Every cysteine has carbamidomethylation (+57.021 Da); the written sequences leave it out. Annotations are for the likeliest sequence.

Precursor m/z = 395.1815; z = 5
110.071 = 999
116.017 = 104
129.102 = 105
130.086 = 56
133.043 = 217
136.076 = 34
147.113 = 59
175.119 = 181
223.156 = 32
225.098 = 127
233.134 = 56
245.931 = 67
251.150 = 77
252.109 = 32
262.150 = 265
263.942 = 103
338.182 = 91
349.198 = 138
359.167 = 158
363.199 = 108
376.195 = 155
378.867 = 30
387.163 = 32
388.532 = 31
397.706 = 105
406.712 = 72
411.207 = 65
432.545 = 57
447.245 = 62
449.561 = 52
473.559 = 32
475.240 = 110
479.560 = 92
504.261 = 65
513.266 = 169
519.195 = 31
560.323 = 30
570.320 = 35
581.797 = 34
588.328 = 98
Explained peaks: 175.119 [y1] | 262.150 [y2] | 376.195 [y3] | 225.098 [b2] | 338.182 [b3] | 475.240 [b4] | 588.328 [b5] | 363.199 [b6^2+] | 406.712 [b7^2+] | 513.266 [b9^2+] | 581.797 [b10^2+] | 479.560 [b12^3+] | 359.167 [y3-NH3] | 519.195 [y4-NH3] | 570.320 [b5-H2O] | 397.706 [b7-H2O^2+] | 447.245 [b8-H2O^2+] | 504.261 [b9-H2O^2+] | 560.323 [a5] | 223.156 [internal-LH-CO] | 251.150 [internal-LH] | 252.109 [internal-NH] | 110.071 [immonium H] | 133.043 [immonium C(cam)]
Proposed sequence: HSLHLHSVNHCNCNSR
Confidence: almost certain
Elemental formula: C78H122N32O25S2 | Calculated mass: 1970.8700 Da | Error: +0.6 ppm | Intensity explained: 77% | Bonds covered: 12 of 15 | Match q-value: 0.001 | Neutral mass: 1970.871 Da | Residues whose order the peaks leave open: H1-S2, V8-N9, C11-N12

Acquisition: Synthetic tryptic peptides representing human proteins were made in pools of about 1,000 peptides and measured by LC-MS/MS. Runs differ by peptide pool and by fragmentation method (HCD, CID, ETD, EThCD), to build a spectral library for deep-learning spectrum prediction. Acquisition details: instrument Orbitrap Fusion ETD, fragmentation HCD. The peptides are synthetic standards.